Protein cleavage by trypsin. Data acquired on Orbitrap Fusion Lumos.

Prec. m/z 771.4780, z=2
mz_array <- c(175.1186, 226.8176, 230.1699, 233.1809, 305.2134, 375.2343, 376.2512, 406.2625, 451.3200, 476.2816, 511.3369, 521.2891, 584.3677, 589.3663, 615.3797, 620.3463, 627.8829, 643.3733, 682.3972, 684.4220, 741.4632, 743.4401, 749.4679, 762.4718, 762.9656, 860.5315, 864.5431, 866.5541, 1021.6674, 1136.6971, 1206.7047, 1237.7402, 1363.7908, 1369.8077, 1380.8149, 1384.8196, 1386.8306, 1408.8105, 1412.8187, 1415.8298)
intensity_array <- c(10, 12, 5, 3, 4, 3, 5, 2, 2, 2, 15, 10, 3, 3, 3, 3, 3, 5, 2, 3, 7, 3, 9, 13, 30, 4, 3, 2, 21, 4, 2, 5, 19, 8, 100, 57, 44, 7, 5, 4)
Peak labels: 175.1186 -> y1+, 375.2343 -> y3+, 476.2816 -> y4+, 589.3663 -> y5+, 1021.6674 -> y6+, 511.3369 -> y6++, 1136.6971 -> y7+, 406.2625 -> b1+, 521.2891 -> b2+, 584.3677 -> b5++, 627.8829 -> b6++, 684.4220 -> b7++, 762.4718 -> precursor-H2O++, 762.9656 -> precursor-NH3++, 305.2134 -> cleaved tag
Leading candidate: (tmtpro)-TDK(tmtpro)LTSLR - 0.99
Molecular formula: C55[13C]14H122N14[15N]4O20
Mass error: -1.3 ppm
Explained intensity: 28%
Bond coverage: 7 of 7
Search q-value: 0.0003
Precursor neutral mass: 1540.941 Da
Residues whose order the peaks leave open: none